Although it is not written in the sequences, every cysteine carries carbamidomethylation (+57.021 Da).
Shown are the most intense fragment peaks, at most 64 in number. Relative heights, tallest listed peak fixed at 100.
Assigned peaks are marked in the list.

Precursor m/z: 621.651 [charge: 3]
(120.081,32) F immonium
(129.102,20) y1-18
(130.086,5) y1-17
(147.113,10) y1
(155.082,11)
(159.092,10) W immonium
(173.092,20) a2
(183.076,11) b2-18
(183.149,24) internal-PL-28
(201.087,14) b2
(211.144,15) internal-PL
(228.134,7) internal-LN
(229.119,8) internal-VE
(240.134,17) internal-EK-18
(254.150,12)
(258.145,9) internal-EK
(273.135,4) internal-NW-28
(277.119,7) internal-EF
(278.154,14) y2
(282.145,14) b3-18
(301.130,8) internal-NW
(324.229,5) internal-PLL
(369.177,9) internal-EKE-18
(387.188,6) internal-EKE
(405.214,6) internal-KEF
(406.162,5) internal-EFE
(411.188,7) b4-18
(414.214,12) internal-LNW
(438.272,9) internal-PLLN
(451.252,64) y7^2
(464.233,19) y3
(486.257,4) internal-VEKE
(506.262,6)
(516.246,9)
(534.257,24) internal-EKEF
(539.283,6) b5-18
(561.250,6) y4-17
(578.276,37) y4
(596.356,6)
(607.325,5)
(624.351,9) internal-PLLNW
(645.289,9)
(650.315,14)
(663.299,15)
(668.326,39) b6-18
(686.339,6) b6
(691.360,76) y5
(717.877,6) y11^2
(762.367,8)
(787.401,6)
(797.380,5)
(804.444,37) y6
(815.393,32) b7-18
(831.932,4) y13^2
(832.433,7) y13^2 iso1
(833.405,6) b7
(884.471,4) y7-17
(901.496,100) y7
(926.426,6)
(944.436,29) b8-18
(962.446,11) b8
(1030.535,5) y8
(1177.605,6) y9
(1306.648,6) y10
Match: EAVEKEFEPLLNWMK
Assignment confidence: 0.99
Monoisotopic mass: 1861.9284 Da | Taxon: Homo sapiens | Measured neutral mass: 1861.931 Da

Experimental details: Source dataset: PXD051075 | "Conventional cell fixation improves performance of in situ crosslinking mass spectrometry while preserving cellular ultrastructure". Species in the dataset: Escherichia coli and Homo sapiens. Sample details: strain: A549; material: cells; treatment: no fixation; dose: 1 mM labeling reagent; time: 30 min labeling; medium: Ham's F-12K with 10% FBS. Proteolysis: trypsin. How were the spectra acquired? On Orbitrap Eclipse, using HCD.